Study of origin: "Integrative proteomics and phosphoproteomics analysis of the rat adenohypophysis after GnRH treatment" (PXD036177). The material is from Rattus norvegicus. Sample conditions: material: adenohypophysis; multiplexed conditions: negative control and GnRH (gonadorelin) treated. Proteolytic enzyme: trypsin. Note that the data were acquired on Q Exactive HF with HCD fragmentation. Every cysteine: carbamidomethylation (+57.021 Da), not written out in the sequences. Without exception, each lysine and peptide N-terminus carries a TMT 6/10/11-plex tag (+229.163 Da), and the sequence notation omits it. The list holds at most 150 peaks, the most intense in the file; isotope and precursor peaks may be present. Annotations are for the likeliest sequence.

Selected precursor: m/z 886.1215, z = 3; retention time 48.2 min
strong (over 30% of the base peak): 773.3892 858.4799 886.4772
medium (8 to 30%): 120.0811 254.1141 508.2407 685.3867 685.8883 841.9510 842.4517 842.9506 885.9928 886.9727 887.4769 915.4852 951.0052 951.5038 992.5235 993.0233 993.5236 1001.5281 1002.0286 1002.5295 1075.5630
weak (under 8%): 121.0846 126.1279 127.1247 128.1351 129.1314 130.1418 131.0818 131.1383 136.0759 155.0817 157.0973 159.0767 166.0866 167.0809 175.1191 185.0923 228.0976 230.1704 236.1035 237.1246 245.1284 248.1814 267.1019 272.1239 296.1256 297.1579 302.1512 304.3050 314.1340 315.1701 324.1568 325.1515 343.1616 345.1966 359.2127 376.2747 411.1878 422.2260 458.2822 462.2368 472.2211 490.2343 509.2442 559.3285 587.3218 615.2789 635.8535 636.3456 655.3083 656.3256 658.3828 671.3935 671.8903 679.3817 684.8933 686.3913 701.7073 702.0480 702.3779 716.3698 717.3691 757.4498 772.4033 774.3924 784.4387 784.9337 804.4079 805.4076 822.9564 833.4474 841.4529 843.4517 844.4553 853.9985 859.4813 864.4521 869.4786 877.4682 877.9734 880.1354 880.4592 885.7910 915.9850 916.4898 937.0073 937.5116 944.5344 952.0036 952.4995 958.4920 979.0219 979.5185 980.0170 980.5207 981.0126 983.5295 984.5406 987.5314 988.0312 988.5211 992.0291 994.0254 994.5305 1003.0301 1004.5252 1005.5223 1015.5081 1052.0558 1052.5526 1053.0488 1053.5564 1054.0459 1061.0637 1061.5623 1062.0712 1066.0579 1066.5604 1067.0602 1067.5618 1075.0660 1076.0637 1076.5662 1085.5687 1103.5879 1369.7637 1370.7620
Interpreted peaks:
166.0866  y_1 +F
237.1246  y_2 +A
324.1568  y_3 +S
411.1878  y_4 +S
508.2407  y_5 +P
655.3083  y_6 +F
359.2127  b_1 +E
559.3285  b_3 +TV
944.5344  b_6 +TQR
635.8535  b_10^2
1369.7637  b_11 +V
685.3867  b_11^2
784.4387  b_13^2 +PT
841.9510  b_14^2 +D
915.4852  b_15^2 +F
951.0052  b_16^2 +A
1001.5281  b_17^2 +T
1075.0660  b_18^2 +F
490.2343  y_5-18
833.4474  b_14-17^2
992.5235  b_17-18^2
1066.0579  b_18-18^2
131.0818  internal SA-28
155.0817  internal PG
157.0973  internal PS-28
159.0767  internal SA
167.0809  internal PS-18
185.0923  internal PS
245.1284  internal FP
254.1141  internal PSS-18
272.1239  internal PSS
296.1256  internal PTD-18
314.1340  internal PTD
343.1616  internal PSSA
120.0811  imm F
230.1704  tag ion
126.1279  tag reporter
127.1247  tag reporter
128.1351  tag reporter
129.1314  tag reporter
130.1418  tag reporter
131.1383  tag reporter
121.0846  imm F+i
509.2442  y_5+i
685.8883  b_11^2+i
686.3913  b_11^2+2i
784.9337  b_13^2+i
842.4517  b_14^2+i
842.9506  b_14^2+2i
843.4517  b_14^2+3i
915.9850  b_15^2+i
916.4898  b_15^2+2i
951.5038  b_16^2+i
952.0036  b_16^2+2i
952.4995  b_16^2+3i
993.0233  b_17-18^2+i
993.5236  b_17-18^2+2i
994.0254  b_17-18^2+3i
1002.0286  b_17^2+i
1002.5295  b_17^2+2i
1003.0301  b_17^2+3i
1066.5604  b_18-18^2+i
1067.0602  b_18-18^2+2i
1067.5618  b_18-18^2+3i
1075.5630  b_18^2+i
1076.0637  b_18^2+2i
1076.5662  b_18^2+3i
1370.7620  b_11+i
First choice: ETVTQRPGATVPTDFATFPSSAF
Confidence: 98%
Mods: only the fixed ones
Molecular formula: C117[13C]4H183N28[15N]O38
Theoretical neutral mass: 2655.3383 Da
Error: +1.6 ppm
Bonds covered: 15 of 22
Precursor neutral mass: 2655.343 Da
Residues whose order the peaks leave open: T2-V3, T4-R6, P7-T10, P12-T13